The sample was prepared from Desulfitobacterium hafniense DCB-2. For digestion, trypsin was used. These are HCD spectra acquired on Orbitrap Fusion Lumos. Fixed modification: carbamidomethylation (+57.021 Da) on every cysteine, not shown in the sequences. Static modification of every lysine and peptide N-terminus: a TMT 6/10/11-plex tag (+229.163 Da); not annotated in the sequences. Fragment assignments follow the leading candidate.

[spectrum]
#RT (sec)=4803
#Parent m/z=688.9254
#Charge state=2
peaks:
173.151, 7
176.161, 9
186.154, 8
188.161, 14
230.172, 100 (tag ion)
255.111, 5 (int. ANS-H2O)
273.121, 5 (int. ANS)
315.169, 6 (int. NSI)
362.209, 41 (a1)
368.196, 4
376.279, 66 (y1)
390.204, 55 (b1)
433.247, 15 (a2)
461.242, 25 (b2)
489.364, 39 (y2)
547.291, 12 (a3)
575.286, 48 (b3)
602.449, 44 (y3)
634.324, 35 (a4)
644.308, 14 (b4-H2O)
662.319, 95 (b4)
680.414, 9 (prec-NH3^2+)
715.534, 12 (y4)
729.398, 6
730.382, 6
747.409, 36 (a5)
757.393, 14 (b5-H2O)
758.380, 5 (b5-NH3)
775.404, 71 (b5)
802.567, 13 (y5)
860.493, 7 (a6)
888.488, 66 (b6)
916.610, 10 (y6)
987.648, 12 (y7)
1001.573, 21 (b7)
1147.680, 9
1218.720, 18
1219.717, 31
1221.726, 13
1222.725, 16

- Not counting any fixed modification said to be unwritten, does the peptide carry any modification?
  The answer is no.

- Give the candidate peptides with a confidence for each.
  CANSILIK, probability 99%

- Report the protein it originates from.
  Enolase 2 (eno2, Q24MW5), residues 330 to 337.

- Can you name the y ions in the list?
  y1, y2, y3, y4, y5, y6 and y7.